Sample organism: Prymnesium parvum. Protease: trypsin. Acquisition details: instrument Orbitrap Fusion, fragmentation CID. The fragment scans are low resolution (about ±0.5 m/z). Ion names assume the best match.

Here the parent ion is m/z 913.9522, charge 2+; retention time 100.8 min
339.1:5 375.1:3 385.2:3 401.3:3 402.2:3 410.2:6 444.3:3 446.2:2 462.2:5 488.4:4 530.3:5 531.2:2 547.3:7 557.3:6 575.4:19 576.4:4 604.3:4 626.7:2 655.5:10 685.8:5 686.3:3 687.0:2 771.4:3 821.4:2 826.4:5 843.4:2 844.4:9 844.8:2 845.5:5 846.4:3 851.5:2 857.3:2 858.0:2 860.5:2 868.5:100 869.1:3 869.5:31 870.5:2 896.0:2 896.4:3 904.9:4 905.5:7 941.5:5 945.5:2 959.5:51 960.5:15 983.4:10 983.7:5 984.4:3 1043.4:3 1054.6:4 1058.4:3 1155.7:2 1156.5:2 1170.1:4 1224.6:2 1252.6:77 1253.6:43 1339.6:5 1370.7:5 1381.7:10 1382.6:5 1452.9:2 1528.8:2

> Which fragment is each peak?
375.1 y3
488.4 y4
771.4 y6
868.5 y7
983.4 y8
1054.6 y9
1155.7 y10
1252.6 y11
1381.7 y12
1528.8 y13
446.2 b5
575.4 b6
844.4 b9
959.5 b10
1339.6 b13
1452.9 b14
851.5 y7-NH3
557.3 b6-H2O
826.4 b9-H2O
941.5 b10-H2O
547.3 a6
904.9 precursor-H2O^2
576.4 b6 13C
960.5 b10 13C
1253.6 y11 13C
1382.6 y12 13C

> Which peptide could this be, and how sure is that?
1) IGGAFEPTADPPWLAER, firm, 99%

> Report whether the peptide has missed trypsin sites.
No site was missed.

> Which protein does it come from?
Probable threonine--tRNA ligase, cytoplasmic (AB1Y20_004623, A0AB34IZL9), residues 54 to 70.

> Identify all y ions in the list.
y3, y4, y6, y7, y8, y9, y10, y11, y12 and y13.

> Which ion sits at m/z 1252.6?
m/z 1252.6 is identified as y11, representing the last 11 residues (PTADPPWLAER), charge 1+.